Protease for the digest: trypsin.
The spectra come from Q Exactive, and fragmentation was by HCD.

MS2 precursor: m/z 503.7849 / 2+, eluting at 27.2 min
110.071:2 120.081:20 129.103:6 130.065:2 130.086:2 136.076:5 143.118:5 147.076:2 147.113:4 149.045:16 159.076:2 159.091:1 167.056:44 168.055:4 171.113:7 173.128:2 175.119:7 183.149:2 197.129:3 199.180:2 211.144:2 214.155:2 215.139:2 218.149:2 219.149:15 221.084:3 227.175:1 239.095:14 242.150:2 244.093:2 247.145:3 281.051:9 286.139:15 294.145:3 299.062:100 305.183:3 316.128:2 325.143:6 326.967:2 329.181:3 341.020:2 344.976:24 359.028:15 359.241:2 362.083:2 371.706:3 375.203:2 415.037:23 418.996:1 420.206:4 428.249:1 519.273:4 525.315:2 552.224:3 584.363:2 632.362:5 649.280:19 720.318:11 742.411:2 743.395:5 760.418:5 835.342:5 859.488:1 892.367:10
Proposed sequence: FVQIVDSAK
Estimated confidence: 99%
Other candidates: none found
Modifications: none
Formula: C46H75N11O14
Theoretical neutral mass: 1005.5495 Da
Mass error: +5.7 ppm
Intensity explained: 18%
Bonds covered: 8 of 8
Neutral mass: 1005.555 Da
Assignments:
  147.113 y1+
  218.149 y2+
  305.183 y3+
  420.206 y4+
  519.273 y5+
  632.362 y6+
  760.418 y7+
  859.488 y8+
  247.145 b2+
  375.203 b3+
  129.103 y1-H2O+
  130.086 y1-NH3+
  742.411 y7-H2O+
  743.395 y7-NH3+
  371.706 y7-H2O++
  219.149 a2+
  120.081 Imm-F